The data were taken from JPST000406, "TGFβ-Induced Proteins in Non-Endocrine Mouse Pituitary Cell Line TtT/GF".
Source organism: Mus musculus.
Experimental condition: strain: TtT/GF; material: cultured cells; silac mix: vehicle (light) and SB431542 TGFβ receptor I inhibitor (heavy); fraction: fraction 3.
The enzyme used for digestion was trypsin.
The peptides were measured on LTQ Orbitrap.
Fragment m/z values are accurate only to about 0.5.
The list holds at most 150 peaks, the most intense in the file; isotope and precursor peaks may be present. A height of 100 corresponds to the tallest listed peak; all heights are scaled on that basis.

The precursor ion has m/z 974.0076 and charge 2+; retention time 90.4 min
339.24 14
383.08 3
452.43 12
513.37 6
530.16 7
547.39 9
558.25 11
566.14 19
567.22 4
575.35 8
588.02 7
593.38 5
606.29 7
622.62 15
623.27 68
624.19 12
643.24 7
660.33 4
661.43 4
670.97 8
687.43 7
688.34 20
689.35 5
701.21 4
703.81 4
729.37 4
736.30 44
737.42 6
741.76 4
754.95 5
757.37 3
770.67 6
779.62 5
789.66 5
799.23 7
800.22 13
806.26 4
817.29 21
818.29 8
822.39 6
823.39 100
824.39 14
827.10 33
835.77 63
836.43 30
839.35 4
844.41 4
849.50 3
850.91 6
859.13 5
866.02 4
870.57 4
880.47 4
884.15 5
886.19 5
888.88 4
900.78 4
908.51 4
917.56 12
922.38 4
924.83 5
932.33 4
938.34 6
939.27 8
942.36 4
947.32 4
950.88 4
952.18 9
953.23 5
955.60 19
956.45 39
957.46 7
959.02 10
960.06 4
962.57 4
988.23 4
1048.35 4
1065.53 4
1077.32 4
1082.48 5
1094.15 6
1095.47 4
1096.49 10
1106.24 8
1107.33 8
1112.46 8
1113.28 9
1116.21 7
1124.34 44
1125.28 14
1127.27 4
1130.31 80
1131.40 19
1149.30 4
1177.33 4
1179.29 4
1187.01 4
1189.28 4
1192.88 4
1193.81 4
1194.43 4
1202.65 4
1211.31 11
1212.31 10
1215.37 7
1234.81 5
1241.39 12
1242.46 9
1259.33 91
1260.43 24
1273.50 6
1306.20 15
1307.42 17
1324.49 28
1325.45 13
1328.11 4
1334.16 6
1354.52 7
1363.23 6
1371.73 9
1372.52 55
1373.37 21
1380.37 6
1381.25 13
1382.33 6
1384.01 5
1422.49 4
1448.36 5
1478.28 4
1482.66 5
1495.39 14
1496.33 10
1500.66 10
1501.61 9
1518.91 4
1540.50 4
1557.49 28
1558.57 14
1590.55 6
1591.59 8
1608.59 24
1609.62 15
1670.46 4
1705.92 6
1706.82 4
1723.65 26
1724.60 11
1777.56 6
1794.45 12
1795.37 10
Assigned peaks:
558.25 b5-NH3
566.14 y5
567.22 y5 iso1
623.27 y6
624.19 y6 iso1
660.33 a6
688.34 b6
689.35 b6 iso1
736.30 y7
737.42 y7 iso1
799.23 b7-H2O
800.22 b7-NH3
806.26 y8-NH3
817.29 b7
818.29 b7 iso1
823.39 y8
824.39 y8 iso1
835.77 y15(2+)
917.56 y16(2+)
1107.33 b9-NH3
1112.46 y10-H2O
1113.28 y10-NH3
1124.34 b9
1125.28 b9 iso1
1130.31 y10
1131.40 y10 iso1
1194.43 b10-NH3
1211.31 b10
1212.31 b10 iso1
1241.39 y11-H2O
1242.46 y11-H2O iso1
1259.33 y11
1260.43 y11 iso1
1307.42 b11-NH3
1324.49 b11
1325.45 b11 iso1
1354.52 y12-H2O
1372.52 y12
1373.37 y12 iso1
1482.66 y13-H2O
1500.66 y13
1501.61 y13 iso1
1557.49 y14
1558.57 y14 iso1
1590.55 b14-H2O
1591.59 b14-NH3
1608.59 b14
1609.62 b14 iso1
1723.65 b15
1724.60 b15 iso1
Sequence: IYLGQLEC[+57.0215]FSLGNLDAK[+6.0201] 99%
Mods: carbamidomethylation on C8 and a heavy SILAC label on K17
Calculated mass: 1945.9915 Da
Cleavages seen: 13 of 16
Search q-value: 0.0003
Species: Mus musculus
Order not fixed by the main ion series: C8-F9, N13-L14, A16-K17